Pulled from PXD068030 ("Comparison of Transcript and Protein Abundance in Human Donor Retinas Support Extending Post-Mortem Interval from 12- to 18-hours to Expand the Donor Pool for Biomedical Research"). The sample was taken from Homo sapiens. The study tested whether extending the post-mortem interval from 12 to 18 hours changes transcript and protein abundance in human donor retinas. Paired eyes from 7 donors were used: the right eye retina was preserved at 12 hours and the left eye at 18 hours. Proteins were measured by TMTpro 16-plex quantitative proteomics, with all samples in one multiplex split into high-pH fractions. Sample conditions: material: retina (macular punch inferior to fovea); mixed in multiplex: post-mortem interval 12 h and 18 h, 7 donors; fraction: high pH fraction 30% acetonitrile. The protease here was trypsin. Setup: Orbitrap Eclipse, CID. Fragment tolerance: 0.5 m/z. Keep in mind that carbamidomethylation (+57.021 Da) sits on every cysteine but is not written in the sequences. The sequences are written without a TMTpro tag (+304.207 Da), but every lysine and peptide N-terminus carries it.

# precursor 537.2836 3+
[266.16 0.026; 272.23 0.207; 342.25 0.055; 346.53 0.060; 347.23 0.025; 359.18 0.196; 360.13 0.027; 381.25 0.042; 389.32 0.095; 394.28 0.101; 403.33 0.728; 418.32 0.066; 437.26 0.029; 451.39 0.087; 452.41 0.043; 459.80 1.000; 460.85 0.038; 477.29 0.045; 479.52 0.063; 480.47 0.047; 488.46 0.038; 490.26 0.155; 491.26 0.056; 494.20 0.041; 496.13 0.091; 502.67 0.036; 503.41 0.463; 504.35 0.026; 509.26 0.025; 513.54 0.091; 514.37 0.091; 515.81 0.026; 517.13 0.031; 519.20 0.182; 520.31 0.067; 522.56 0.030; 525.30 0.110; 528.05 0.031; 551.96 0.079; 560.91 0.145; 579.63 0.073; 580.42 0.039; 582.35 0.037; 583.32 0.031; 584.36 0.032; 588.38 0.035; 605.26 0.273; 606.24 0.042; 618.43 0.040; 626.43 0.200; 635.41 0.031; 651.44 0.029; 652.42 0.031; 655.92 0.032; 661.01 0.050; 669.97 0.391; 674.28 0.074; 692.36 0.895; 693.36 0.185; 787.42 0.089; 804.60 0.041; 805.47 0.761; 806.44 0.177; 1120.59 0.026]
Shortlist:
1. SWGGILSDMSPR (99%)
Mods: only the fixed ones | Calculated monoisotopic mass: 1608.8255 Da | Precursor error: +2.2 ppm | Intensity explained: 68% | Protein's organism: Homo sapiens | Neutral mass: 1608.829 Da | Order not shown by the fragments: S1-G3, G4-I5, L6-S7, P11-R12
Labelled peaks:
272.23	y2
359.18	y3
360.13	y3 isotope
403.33	y7++
459.80	y8++ or b6++
488.46	y9++
490.26	y4
491.26	y4 isotope
503.41	b7++
560.91	b8++
605.26	y5
606.24	y5 isotope
626.43	b9++
635.41	b3
669.97	b10++
692.36	y6 or b4
787.42	b5-H2O or y7-H2O
805.47	b5 or y7
1120.59	b8